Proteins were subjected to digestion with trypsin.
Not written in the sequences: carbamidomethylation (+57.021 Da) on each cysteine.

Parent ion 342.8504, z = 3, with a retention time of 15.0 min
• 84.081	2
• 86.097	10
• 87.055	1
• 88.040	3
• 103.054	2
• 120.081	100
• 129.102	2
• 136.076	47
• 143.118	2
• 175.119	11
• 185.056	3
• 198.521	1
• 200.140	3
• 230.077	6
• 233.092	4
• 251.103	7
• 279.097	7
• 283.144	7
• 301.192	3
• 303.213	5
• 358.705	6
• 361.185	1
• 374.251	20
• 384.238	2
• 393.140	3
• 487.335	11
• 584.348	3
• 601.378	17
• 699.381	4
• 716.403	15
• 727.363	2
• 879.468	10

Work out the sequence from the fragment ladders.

With m/z 342.8504 and charge 3+, the precursor has a neutral mass of 1025.529 Da.

y ladder as read from the C-terminus, with water plus a proton (19.018) as the base:
y1 175.119: +156.101 = R
y2 303.213: +128.094 = K
y3 374.251: +71.038 = A
y4 487.335: +113.084 = L/I
y5 601.378: +114.043 = N
y6 716.403: +115.025 = D
y7 879.468: +163.065 = Y
Last y ion to MH+: 147.07 = F

Sequence matched: FYDNLAKR (theoretical mass 1025.529 Da). Telling L from I takes more than these masses.

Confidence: 99%
Explained peaks:
m/z 84.081: immonium K-NH3
m/z 86.097: immonium L/I
m/z 87.055: immonium N
m/z 88.040: immonium D
m/z 120.081: immonium F
m/z 136.076: immonium Y
m/z 175.119: y1
m/z 200.140: int. AK
m/z 230.077: int. DN
m/z 251.103: int. YD-CO
m/z 279.097: int. YD
m/z 283.144: a2
m/z 301.192: y5^2
m/z 303.213: y2
m/z 358.705: y6^2
m/z 374.251: y3
m/z 393.140: int. YDN
m/z 487.335: y4
m/z 584.348: y5-NH3
m/z 601.378: y5
m/z 699.381: y6-NH3
m/z 716.403: y6
m/z 879.468: y7